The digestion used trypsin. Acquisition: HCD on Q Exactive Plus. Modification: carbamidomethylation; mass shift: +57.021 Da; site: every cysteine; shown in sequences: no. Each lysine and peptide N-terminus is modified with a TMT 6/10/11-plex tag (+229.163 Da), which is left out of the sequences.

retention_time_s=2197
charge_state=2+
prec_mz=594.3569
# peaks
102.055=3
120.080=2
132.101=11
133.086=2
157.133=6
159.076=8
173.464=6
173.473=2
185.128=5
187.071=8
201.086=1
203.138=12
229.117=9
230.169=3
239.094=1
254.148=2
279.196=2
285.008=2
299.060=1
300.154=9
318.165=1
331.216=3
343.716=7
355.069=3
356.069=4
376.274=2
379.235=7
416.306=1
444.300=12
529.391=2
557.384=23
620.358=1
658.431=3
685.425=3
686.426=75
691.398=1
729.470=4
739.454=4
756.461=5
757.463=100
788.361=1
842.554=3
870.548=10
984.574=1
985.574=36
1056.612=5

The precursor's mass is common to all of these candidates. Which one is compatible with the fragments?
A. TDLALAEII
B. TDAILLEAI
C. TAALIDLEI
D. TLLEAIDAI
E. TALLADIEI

Candidate D.

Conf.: very strong
Labelled peaks: b5 (757.463) | b4 (686.426) | b7 (985.574) | b3 (557.384) | b2 (444.300) | y2 (203.138) | y1 (132.101) | b6 (870.548) | int. ID (229.117) | y3-H2O (300.154) | int. DA (187.071) | int. DA-CO (159.076) | y2-H2O (185.128) | b8 (1056.612) | b5-H2O (739.454) | a5 (729.470) | b1 (331.216) | a4 (658.431) | immonium E (102.055) | a6 (842.554) | tag ion (230.169) | a3 (529.391) | y3 (318.165) | a2 (416.306) | int. EA (201.086)